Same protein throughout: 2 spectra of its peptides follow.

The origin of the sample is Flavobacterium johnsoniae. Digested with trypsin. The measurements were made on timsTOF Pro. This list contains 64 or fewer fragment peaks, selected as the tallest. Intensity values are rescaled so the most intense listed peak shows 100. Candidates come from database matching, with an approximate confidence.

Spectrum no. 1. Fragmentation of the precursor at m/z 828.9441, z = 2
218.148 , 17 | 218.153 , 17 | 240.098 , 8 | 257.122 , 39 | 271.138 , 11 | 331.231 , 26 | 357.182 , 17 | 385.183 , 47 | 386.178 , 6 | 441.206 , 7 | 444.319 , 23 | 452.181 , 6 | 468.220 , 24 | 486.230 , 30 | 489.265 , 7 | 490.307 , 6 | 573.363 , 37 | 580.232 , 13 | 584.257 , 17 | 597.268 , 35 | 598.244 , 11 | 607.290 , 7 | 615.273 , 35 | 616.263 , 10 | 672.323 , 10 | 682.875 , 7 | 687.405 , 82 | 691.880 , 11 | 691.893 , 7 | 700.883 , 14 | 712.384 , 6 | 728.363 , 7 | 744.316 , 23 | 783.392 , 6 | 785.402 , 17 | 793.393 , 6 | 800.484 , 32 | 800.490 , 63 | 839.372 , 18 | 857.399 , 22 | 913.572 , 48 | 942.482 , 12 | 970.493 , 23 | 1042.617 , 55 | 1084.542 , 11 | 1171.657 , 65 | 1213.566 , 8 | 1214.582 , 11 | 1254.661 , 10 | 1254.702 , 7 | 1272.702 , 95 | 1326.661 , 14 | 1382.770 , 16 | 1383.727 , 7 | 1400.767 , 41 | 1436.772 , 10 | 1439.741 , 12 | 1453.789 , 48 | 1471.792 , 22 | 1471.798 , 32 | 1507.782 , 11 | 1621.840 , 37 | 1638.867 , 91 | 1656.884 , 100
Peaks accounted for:
  218.148 y2 +AK
  331.231 y3 +I
  444.319 y4 +L
  573.363 y5 +E
  687.405 y6 +N
  800.490 y7 +L
  913.572 y8 +L
  1042.617 y9 +E
  1171.657 y10 +E
  1272.702 y11 +T
  1400.767 y12 +Q
  700.883 y12^2
  1471.798 y13 +A
  257.122 b3 +NAA
  385.183 b4 +Q
  486.230 b5 +T
  615.273 b6 +E
  744.316 b7 +E
  857.399 b8 +L
  970.493 b9 +L
  1084.542 b10 +N
  1213.566 b11 +E
  1326.661 b12 +L
  1439.741 b13 +I
  1254.702 y11-H2O
  1382.770 y12-H2O
  1383.727 y12-NH3
  691.880 y12-H2O^2
  1453.789 y13-H2O
  240.098 b3-NH3
  468.220 b5-H2O
  597.268 b6-H2O
  598.244 b6-NH3
  1656.884 parent
  271.138 internal-AAQ
Proposed sequence: NAAQTEELLNELIAK
Assignment confidence: near certain

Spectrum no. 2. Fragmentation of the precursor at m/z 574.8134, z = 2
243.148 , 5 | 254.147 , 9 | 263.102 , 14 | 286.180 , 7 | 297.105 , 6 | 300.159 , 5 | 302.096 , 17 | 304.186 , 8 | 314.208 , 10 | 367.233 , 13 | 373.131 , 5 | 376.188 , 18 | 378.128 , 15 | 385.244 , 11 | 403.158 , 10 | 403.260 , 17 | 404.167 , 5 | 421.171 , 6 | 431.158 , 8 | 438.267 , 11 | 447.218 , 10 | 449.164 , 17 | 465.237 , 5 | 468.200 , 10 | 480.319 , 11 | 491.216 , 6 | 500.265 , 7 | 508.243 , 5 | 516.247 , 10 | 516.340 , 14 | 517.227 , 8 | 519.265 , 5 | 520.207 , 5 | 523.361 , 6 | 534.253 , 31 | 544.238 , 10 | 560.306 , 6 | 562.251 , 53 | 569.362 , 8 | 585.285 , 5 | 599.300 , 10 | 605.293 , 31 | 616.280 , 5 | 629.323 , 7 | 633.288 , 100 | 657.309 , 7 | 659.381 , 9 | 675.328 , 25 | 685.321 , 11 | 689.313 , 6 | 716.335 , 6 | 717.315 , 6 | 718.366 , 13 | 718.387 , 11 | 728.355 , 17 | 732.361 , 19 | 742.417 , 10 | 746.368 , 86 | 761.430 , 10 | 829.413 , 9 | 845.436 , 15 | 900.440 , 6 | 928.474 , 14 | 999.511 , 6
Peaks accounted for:
  304.186 y3 +TAI
  403.260 y4 +V
  516.340 y5 +I
  302.096 b3 +ADD
  449.164 b4 +F
  562.251 b5 +L
  633.288 b6 +A
  746.368 b7 +I
  845.436 b8 +V
  286.180 y3-H2O
  385.244 y4-H2O
  569.362 y6-H2O
  431.158 b4-H2O
  544.238 b5-H2O
  728.355 b7-H2O
  928.474 b9-H2O
  999.511 b10-H2O
  421.171 a4
  534.253 a5
  605.293 a6
  263.102 internal-DF
  314.208 internal-IVT
  376.188 internal-DFL
  378.128 internal-DDF
  491.216 internal-DDFL
Proposed sequence: ADDFLAIVTAI
Assignment confidence: near certain

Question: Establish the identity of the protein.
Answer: Triosephosphate isomerase (tpiA, A5FE44).

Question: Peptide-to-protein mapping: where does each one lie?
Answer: NAAQTEELLNELIAK (15-29), ADDFLAIVTAI (240-250).

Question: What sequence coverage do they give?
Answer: 26/250 residues (10%).